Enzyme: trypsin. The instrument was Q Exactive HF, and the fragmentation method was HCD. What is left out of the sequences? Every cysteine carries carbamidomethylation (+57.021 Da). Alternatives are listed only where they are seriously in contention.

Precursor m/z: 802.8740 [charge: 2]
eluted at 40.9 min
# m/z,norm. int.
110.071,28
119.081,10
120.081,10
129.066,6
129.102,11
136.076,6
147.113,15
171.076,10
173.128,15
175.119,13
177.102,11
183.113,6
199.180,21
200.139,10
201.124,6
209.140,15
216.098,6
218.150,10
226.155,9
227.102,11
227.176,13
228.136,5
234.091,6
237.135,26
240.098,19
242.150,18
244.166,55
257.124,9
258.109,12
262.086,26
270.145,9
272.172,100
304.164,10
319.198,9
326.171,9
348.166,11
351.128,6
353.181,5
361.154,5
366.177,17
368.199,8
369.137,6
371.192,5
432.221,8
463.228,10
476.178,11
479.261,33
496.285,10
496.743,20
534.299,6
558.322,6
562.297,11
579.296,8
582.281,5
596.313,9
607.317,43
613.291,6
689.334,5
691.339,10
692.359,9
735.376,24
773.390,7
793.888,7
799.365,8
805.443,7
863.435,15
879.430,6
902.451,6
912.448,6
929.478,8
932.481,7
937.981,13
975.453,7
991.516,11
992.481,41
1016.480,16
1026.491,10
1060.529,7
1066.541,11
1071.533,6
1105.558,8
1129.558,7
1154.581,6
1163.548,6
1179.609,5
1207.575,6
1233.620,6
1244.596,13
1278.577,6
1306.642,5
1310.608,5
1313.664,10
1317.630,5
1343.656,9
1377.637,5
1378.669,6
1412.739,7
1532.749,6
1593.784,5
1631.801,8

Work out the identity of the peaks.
[(175.119, "y(1)+"), (272.172, "y(2)+"), (773.390, "y(6)+"), (902.451, "y(7)+"), (1016.480, "y(8)+"), (1129.558, "y(9)+"), (1244.596, "y(10)+"), (1343.656, "y(11)+"), (262.086, "b(2)+"), (361.154, "b(3)+"), (476.178, "b(4)+"), (234.091, "a(2)+")]

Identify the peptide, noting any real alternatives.
TCVDINECLLDPR
P(correct): 99%